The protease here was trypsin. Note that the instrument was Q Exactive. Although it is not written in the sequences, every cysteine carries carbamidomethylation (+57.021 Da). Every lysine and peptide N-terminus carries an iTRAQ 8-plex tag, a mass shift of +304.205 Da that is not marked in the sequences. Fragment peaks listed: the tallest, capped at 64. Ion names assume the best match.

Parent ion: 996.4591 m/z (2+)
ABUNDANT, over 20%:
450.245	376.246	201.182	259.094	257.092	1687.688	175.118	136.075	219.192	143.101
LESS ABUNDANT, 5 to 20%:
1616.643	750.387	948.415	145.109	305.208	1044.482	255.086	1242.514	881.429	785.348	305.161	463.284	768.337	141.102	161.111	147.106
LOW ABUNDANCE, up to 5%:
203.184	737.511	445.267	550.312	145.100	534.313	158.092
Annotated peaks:
175.12,y_1 +R
450.25,y_4 +GAF
785.35,y_7 +GYD
948.42,y_8 +Y
1242.51,y_10 +MY
1616.64,y_14
376.25,b_1 +A
463.28,b_2 +S
550.31,b_3 +S
750.39,b_5 +AE
881.43,b_6 +M
1044.48,b_7 +Y
158.09,y_1-NH3
305.16,y_2-NH3
768.34,y_7-NH3
445.27,b_2-H2O
136.08,Imm-Y
305.21,cleaved tag
Leading candidate: ASSAEMYYGYDGAFR
Conf.: 0.99
Molecular formula: C82[13C]7H126N21[15N]O28S
Intensity explained: 57%
Bonds covered: 9 of 14
Measured neutral mass: 1990.904 Da
Order not shown by the fragments: A4-E5, G9-D11, G12-F14